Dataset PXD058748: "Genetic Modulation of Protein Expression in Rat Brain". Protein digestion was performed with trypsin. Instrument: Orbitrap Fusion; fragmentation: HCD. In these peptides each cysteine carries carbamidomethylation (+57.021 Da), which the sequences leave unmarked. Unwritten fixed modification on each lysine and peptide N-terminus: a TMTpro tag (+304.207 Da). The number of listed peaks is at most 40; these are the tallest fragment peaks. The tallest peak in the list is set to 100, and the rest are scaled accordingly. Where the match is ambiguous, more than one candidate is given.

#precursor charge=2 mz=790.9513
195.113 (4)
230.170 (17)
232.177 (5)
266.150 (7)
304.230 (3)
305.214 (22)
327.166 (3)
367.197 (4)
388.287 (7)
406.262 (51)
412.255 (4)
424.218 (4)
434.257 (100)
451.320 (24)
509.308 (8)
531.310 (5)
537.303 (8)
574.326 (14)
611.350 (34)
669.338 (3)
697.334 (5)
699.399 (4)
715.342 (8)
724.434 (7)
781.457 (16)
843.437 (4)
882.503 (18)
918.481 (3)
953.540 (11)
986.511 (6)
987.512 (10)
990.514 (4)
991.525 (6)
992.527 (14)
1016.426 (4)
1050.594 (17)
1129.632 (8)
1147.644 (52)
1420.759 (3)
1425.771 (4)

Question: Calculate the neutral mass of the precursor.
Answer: 1579.888 Da, obtained as 2 × (m/z − 1.00728).

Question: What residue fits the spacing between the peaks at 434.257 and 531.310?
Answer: The spacing of 97.053 matches proline (P), whose residue mass is 97.053.

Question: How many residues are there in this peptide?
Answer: 9 residues.

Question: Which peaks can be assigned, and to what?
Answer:
| m/z | ion |
|---|---|
| 195.11 | int. PP |
| 266.15 | int. PPA |
| 305.21 | whole tag |
| 327.17 | int. PATG |
| 367.20 | int. PPAT |
| 406.26 | a1 |
| 424.22 | int. PPATG |
| 434.26 | b1 |
| 451.32 | y1 |
| 531.31 | b2 |
| 537.30 | int. PPATGL |
| 574.33 | y8^2 |
| 611.35 | y2 |
| 699.40 | b4 |
| 724.43 | y3 |
| 781.46 | y4 |
| 882.50 | y5 |
| 953.54 | y6 |
| 1050.59 | y7 |
| 1129.63 | y8-H2O |
| 1147.64 | y8 |

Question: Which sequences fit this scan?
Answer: EPPATGLCK
Confidence: near certain
Also possible: -

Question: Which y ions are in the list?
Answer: y1, y2, y3, y4, y5, y6, y7 and y8.

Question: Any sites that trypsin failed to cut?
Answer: It has none.